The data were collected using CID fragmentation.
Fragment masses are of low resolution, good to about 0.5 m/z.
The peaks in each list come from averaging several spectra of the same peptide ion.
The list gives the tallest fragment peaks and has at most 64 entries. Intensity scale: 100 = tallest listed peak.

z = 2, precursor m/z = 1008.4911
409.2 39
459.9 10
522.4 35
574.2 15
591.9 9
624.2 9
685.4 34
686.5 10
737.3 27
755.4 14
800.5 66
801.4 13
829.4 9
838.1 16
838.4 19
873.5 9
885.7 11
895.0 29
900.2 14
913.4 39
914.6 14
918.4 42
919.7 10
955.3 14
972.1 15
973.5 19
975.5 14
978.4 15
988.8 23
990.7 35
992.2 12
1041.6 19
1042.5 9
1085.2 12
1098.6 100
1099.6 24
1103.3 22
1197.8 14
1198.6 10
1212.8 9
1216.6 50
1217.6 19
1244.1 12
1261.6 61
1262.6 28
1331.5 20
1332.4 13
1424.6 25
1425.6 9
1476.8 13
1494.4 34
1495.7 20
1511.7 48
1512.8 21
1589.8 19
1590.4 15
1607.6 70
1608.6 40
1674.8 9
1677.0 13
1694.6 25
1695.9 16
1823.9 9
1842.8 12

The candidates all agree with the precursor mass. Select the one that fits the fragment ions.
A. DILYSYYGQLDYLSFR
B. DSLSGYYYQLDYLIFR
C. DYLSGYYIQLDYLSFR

The answer is DILYSYYGQLDYLSFR, option A. For the b and y ions, the match counts are 22 for A, 2 for B and 13 for C.

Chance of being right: 0.99
Assignments:
* 409.2 = y3
* 522.4 = y4
* 574.2 = b5-H2O
* 685.4 = y5
* 686.5 = y5 isotope
* 737.3 = b6-H2O
* 755.4 = b6
* 800.5 = y6
* 801.4 = y6 isotope
* 838.1 = y13²⁺
* 900.2 = b7-H2O
* 913.4 = y7
* 914.6 = y7 isotope
* 918.4 = b7
* 975.5 = b8
* 1041.6 = y8
* 1042.5 = y8 isotope
* 1098.6 = y9
* 1099.6 = y9 isotope
* 1103.3 = b9
* 1216.6 = b10
* 1217.6 = b10 isotope
* 1261.6 = y10
* 1262.6 = y10 isotope
* 1331.5 = b11
* 1332.4 = b11 isotope
* 1424.6 = y11
* 1425.6 = y11 isotope
* 1511.7 = y12
* 1512.8 = y12 isotope
* 1589.8 = b13-H2O
* 1607.6 = b13
* 1608.6 = b13 isotope
* 1674.8 = y13
* 1694.6 = b14
* 1823.9 = b15-H2O